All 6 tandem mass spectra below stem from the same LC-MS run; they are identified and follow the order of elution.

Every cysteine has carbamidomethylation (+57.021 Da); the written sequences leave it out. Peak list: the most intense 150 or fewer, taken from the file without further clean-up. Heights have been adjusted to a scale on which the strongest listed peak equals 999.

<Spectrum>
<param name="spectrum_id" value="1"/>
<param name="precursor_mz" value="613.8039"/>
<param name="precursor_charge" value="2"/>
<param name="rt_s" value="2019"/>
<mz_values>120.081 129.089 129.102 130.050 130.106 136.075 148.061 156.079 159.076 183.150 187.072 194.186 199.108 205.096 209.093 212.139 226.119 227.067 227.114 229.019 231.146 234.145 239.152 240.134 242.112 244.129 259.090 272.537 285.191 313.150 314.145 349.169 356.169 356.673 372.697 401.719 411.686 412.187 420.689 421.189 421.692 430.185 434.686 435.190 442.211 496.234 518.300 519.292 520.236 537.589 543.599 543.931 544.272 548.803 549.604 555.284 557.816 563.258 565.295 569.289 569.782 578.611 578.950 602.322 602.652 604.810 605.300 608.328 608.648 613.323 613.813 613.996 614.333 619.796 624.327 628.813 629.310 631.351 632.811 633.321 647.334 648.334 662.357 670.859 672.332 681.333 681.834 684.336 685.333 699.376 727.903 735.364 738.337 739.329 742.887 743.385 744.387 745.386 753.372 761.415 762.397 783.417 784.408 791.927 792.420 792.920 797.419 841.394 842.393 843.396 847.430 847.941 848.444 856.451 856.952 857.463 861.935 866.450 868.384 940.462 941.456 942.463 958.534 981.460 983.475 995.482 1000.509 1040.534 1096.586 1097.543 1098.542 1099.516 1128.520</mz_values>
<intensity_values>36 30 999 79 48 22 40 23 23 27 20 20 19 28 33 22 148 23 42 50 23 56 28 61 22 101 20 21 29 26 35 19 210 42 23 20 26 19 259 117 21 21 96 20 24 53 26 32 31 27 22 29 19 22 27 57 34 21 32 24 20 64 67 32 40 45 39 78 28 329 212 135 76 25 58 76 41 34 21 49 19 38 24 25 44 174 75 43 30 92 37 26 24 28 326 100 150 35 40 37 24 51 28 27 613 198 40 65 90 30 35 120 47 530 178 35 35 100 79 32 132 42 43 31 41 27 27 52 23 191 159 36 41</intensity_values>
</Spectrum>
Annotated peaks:
mz,ion
227.114,y2
314.145,y3
442.211,y4
555.284,y5
684.336,y6
797.419,y7
983.475,y9
244.129,b2
672.332,b6
1000.509,b9
569.289,b10++
226.119,b2-H2O
604.810,prec-H2O++
605.300,prec-NH3++
Sequences that fit: {"KDDALELQSHA": 0.90}
Molecular formula: C51H83N15O20
Precursor error: -0.5 ppm
Measured neutral mass: 1225.593 Da
Order not shown by the fragments: K1-D2, D3-A4

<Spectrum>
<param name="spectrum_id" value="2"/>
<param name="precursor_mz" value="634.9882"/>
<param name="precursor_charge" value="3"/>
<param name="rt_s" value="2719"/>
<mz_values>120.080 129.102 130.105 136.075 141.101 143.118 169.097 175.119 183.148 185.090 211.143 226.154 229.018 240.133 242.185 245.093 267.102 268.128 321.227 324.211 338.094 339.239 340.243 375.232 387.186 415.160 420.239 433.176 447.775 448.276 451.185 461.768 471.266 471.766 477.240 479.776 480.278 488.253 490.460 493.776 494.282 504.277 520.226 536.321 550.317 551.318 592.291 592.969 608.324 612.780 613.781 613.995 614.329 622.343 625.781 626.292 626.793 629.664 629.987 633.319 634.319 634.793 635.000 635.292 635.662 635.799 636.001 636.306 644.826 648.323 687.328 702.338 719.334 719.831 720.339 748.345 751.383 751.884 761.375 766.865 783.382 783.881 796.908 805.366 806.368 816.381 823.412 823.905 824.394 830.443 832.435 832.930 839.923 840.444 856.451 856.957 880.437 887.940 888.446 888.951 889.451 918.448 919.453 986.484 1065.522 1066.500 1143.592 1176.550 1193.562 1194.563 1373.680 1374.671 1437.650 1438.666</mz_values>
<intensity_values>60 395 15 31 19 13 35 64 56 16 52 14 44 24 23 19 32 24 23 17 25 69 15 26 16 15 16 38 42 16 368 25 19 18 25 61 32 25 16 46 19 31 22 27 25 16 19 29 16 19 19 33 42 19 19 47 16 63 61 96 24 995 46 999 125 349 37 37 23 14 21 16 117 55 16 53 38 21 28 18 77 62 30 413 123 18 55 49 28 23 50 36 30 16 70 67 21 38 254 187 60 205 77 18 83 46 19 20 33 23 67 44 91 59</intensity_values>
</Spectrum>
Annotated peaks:
mz,ion
175.119,y1
488.253,y4
644.826,y11++
766.865,y13++
823.412,y14++
887.940,y15++
592.291,y15+++
702.338,b6
240.133,b2-H2O
Sequences that fit: {"KELEDSLERISDQGQR": 0.90}
Molecular formula: C77H131N25O31
Precursor error: -0.8 ppm
Measured neutral mass: 1901.943 Da
Order not shown by the fragments: E4-D5, L7-D12, Q13-Q15
Looks chimeric with: KPIKPM(+15.99)QFLGDEETVR, 3+, precursor 635.34. Ions: b2 226.154, b3 339.239, y4 504.277, y5 633.319, y6 748.345, y7 805.366, y8 918.448, y9 1065.522

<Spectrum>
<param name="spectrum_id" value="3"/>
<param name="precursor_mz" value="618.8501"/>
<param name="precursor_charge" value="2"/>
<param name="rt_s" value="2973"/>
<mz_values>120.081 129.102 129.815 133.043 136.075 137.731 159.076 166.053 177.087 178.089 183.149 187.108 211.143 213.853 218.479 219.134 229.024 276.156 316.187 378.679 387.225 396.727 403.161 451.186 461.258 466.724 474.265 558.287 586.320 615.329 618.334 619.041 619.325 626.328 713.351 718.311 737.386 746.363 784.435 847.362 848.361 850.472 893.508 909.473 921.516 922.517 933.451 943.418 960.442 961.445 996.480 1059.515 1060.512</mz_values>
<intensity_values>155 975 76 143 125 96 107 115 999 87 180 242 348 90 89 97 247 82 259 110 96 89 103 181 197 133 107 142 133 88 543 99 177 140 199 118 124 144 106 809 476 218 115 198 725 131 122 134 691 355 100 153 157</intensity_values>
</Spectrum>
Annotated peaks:
mz,ion
219.134,y2
316.187,y3
387.225,y4
737.386,b7
850.472,b8
921.516,b9
461.258,b9++
922.517,b9 isotope
Sequences that fit: {"KTHLGEALAPLS": 0.90}
Molecular formula: C55H93N15O17
Precursor error: -1.4 ppm
Measured neutral mass: 1235.686 Da
Order not shown by the fragments: K1-A7, L11-S12
Looks chimeric with: KNSLDCEIVSA, 2+, precursor 618.30. Ions: y2 177.087, y3 276.156, b5 558.287, b7 847.362, b8 960.442, b9 1059.515

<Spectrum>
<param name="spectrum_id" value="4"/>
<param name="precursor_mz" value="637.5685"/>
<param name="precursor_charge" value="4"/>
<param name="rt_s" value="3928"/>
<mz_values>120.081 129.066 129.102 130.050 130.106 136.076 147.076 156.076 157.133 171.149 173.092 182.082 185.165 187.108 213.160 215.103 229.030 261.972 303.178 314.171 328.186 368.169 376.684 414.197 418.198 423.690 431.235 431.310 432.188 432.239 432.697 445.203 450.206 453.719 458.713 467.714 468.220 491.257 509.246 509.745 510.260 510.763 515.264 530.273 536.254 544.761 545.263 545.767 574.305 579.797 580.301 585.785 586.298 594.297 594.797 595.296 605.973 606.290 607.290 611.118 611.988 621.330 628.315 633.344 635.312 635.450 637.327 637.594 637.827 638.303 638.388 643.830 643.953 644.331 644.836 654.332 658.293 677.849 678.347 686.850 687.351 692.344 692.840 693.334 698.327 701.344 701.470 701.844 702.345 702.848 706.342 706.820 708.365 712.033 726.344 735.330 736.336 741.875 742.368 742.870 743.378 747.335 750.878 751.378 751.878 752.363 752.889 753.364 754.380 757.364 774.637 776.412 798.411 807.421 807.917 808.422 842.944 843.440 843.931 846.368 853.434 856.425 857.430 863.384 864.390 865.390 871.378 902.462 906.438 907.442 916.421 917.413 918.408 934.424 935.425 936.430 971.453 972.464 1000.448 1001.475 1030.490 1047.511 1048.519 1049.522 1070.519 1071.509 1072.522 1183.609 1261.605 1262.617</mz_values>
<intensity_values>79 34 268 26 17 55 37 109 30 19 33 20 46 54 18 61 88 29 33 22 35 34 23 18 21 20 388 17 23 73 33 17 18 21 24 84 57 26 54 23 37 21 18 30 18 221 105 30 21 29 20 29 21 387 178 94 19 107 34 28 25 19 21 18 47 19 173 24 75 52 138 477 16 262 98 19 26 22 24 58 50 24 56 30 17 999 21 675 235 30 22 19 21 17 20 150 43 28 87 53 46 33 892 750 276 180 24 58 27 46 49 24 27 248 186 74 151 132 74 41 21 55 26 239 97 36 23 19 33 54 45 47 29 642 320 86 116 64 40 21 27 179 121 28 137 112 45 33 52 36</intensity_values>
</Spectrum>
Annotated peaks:
mz,ion
147.076,y1
303.178,y2
431.235,y3
747.335,y6
509.246,y8++
544.761,y9++
594.297,y10++
643.830,y11++
701.344,y12++
750.878,y13++
807.421,y14++
842.944,y15++
491.257,b5
606.290,b6
735.330,b7
368.169,b7++
863.384,b8
934.424,b9
467.714,b9++
1047.511,b10
1261.605,b12
706.342,b20+++
129.066,y1-H2O
130.050,y1-NH3
1000.448,y8-NH3
1070.519,y9-H2O
536.254,y9-NH3++
585.785,y10-NH3++
635.312,y11-NH3++
692.344,y12-H2O++
741.875,y13-H2O++
742.368,y13-NH3++
798.411,y14-H2O++
846.368,b8-NH3
423.690,b8-NH3++
916.421,b9-H2O
458.713,b9-H2O++
1030.490,b10-NH3
185.165,IV-CO internal
187.108,VD-CO internal
213.160,IV internal
215.103,VD internal
314.171,VDV internal
328.186,IVD internal
120.081,F immonium
432.239,y3 isotope
468.220,b9++ isotope
509.745,y8++ isotope
545.263,y9++ isotope
545.767,y9++ 2nd isotope
594.797,y10++ isotope
595.296,y10++ 2nd isotope
607.290,b6 isotope
644.331,y11++ isotope
644.836,y11++ 2nd isotope
701.844,y12++ isotope
702.345,y12++ 2nd isotope
702.848,y12++ 3rd isotope
736.336,b7 isotope
742.870,y13-NH3++ isotope
743.378,y13-NH3++ 2nd isotope
751.378,y13++ isotope
751.878,y13++ 2nd isotope
807.917,y14++ isotope
808.422,y14++ 2nd isotope
843.440,y15++ isotope
864.390,b8 isotope
865.390,b8 2nd isotope
935.425,b9 isotope
936.430,b9 2nd isotope
1048.519,b10 isotope
1049.522,b10 2nd isotope
1262.617,b12 isotope
Sequences that fit: {"KGFGTDEQAIVDVVANRSNDQRQ": 0.99}
Molecular formula: C105H171N35O39
Precursor error: -1.0 ppm
Measured neutral mass: 2546.245 Da
Order not shown by the fragments: K1-T5, N16-R17, S18-D20

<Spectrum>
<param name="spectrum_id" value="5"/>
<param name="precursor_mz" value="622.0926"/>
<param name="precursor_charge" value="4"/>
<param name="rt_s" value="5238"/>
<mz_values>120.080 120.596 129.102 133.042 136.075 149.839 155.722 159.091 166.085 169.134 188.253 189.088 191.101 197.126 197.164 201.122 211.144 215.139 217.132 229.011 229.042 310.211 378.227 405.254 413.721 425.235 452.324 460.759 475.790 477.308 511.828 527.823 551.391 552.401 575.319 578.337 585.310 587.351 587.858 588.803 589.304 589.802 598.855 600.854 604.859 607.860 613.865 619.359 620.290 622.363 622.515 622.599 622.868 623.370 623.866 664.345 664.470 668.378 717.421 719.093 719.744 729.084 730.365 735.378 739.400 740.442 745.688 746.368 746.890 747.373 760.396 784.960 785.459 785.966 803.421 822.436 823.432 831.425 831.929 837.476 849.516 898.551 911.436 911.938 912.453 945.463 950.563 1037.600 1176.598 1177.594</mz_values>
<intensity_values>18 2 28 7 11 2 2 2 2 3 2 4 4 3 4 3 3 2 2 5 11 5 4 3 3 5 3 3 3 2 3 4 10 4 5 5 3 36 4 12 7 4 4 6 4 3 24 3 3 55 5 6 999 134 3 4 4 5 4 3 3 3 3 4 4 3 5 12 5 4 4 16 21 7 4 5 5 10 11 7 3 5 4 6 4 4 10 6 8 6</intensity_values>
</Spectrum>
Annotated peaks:
mz,ion
166.085,y1
735.378,y6
1176.598,y10
588.803,y10++
746.368,y13++
831.425,y15++
911.436,y16++
452.324,b4
551.391,b5
664.470,b6
169.134,b3-H2O++
310.211,LPV internal
120.080,F immonium
133.042,C(cam) immonium
589.304,y10++ isotope
589.802,y10++ 2nd isotope
831.929,y15++ isotope
911.938,y16++ isotope
1177.594,y10 isotope
Sequences that fit: {"KILPVLCGLTVDPEKSVRDQAF": 0.90}
Molecular formula: C111H185N29O33S
Precursor error: +0.1 ppm
Measured neutral mass: 2484.341 Da
Order not shown by the fragments: K1-P4, G8-L9, T10-D12, P13-S16, V17-A21

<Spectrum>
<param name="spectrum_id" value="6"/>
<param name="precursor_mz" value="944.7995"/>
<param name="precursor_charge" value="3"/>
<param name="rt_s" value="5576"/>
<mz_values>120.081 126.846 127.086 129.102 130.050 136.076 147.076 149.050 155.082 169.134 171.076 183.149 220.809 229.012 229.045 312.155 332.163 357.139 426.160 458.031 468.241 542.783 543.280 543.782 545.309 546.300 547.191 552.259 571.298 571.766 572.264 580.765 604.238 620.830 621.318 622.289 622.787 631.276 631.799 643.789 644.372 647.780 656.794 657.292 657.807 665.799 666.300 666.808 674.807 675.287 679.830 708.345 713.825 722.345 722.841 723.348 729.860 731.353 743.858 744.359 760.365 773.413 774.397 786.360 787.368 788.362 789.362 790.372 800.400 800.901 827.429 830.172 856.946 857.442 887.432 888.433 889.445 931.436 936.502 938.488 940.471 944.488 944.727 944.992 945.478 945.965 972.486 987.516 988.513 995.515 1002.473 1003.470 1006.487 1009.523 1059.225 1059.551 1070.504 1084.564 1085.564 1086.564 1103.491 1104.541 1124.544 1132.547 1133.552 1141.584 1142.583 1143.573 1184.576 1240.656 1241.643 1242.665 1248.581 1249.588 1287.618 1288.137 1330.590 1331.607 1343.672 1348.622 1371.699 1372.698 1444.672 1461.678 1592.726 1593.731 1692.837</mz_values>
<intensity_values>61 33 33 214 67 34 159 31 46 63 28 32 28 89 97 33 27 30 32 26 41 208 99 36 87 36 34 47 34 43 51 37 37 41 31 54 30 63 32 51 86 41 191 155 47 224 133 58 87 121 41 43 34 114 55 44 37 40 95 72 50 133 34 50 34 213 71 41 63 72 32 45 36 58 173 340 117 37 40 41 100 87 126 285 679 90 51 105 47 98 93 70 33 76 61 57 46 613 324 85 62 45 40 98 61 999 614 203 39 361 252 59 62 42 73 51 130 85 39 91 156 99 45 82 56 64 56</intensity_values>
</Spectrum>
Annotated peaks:
mz,ion
147.076,y1
545.309,y4
644.372,y5
773.413,y6
888.433,y7
987.516,y8
1084.564,y9
542.783,y9++
1141.584,y10
571.298,y10++
1240.656,y11
620.830,y11++
1371.699,y12
1288.137,y24++
604.238,b5
675.287,b6
788.362,b7
887.432,b8
1002.473,b9
1103.491,b10
552.259,b10++
580.765,b11++
1348.622,b13
674.807,b13++
1461.678,b14
731.353,b14++
1592.726,b15
1343.672,b25++
130.050,y1-NH3
1124.544,y10-NH3
856.946,y16-NH3++
571.766,b11-H2O++
572.264,b11-NH3++
622.289,b12-H2O++
1330.590,b13-H2O
665.799,b13-H2O++
1444.672,b14-NH3
722.345,b14-H2O++
760.365,a7
127.086,GP-CO internal
155.082,GP internal
312.155,PVD internal
332.163,SLM internal
543.280,y9++ isotope
543.782,y9++ 2nd isotope
622.787,b12-H2O++ isotope
666.300,b13-H2O++ isotope
722.841,b14-H2O++ isotope
723.348,b14-H2O++ 2nd isotope
789.362,b7 isotope
790.372,b7 2nd isotope
857.442,y16-NH3++ isotope
988.513,y8 isotope
1003.470,b9 isotope
1085.564,y9 isotope
1086.564,y9 2nd isotope
1142.583,y10 isotope
1372.698,y12 isotope
1593.731,b15 isotope
Sequences that fit: {"KEGCEAIVDTGTSLMVGPVDEVRELQ": 0.99}
Molecular formula: C118H198N32O44S2
Precursor error: +3.0 ppm
Measured neutral mass: 2831.377 Da
Order not shown by the fragments: K1-E2, G3-E5, T12-S13, R23-L25

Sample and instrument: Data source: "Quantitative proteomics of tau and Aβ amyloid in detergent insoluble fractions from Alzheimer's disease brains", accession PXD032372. Species sampled: Homo sapiens. Conditions of this sample: material: frontal cortex; clinical group: Alzheimer's disease. Proteins were subjected to digestion with Lys-N. Run on Orbitrap Eclipse, fragmented with HCD.